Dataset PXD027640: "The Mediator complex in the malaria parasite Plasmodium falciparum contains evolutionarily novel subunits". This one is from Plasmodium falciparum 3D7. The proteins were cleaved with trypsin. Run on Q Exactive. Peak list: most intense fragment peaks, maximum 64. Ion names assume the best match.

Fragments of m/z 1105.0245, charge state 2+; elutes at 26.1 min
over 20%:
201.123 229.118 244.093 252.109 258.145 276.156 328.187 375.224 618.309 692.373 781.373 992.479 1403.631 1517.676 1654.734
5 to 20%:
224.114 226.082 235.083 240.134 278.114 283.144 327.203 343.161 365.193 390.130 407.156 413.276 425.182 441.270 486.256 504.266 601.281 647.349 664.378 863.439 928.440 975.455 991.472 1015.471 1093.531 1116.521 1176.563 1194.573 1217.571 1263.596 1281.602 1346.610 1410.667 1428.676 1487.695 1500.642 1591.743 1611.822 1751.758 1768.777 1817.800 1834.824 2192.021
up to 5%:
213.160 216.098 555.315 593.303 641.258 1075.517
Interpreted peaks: 276.156 -> y2, 375.224 -> y3, 504.266 -> y4, 618.309 -> y5, 781.373 -> y6, 928.440 -> y7, 1015.471 -> y8, 1116.521 -> y9, 1217.571 -> y10, 1346.610 -> y11, 1403.631 -> y12, 1517.676 -> y13, 1654.734 -> y14, 1768.777 -> y15, 229.118 -> b2, 328.187 -> b3, 441.270 -> b4, 555.315 -> b5, 692.373 -> b6, 863.439 -> b8, 992.479 -> b9, 1093.531 -> b10, 1194.573 -> b11, 1281.602 -> b12, 1428.676 -> b13, 1591.743 -> b14, 1834.824 -> b16, 258.145 -> y2-H2O, 486.256 -> y4-H2O, 601.281 -> y5-NH3, 1500.642 -> y13-NH3, 1751.758 -> y15-NH3, 975.455 -> b9-NH3, 1075.517 -> b10-H2O, 1176.563 -> b11-H2O, 1263.596 -> b12-H2O, 1410.667 -> b13-H2O, 1817.800 -> b16-NH3, 201.123 -> a2, 413.276 -> a4, 664.378 -> a6, 213.160 -> int(VL), 216.098 -> int(NE-CO), 224.114 -> int(NH-CO), 226.082 -> int(NE-H2O), 244.093 -> int(NE), 252.109 -> int(NH), 278.114 -> int(YN), 327.203 -> int(VLN), 343.161 -> int(NEV), 365.193 -> int(LNH), 407.156 -> int(YNE), 425.182 -> int(FYN)
Matches: {"VEVLNHNGETTSFYNEVEK": "very strong"}
PTMs: none | Error: +0.4 ppm | Share of listed intensity explained: 90% | Cleavages seen: 16 of 18 | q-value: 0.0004 | Organism: Plasmodium falciparum | Observed mass: 2208.034 Da | Order not shown by the fragments: V1-E2, E18-K19